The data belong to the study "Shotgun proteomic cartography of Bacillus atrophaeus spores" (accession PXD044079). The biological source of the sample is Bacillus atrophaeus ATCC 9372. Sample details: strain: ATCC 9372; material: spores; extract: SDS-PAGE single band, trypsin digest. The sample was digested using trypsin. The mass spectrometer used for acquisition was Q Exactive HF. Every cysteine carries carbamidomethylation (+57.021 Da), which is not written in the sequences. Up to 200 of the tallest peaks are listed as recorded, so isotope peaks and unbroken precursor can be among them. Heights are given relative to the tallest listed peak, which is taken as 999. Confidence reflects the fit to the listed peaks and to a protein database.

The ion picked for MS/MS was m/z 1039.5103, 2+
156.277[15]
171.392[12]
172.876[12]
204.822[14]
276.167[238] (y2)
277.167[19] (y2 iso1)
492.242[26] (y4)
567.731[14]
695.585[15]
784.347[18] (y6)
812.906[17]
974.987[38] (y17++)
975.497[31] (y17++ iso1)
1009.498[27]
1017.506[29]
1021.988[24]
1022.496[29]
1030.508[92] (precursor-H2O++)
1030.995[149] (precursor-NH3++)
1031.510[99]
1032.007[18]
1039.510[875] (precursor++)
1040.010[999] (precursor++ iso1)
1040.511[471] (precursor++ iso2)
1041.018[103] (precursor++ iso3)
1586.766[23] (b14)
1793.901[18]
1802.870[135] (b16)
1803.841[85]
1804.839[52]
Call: ERGITISTAHVEYETDTR
Match probability: 60%
Not ruled out: none close
Observed mass: 2077.006 Da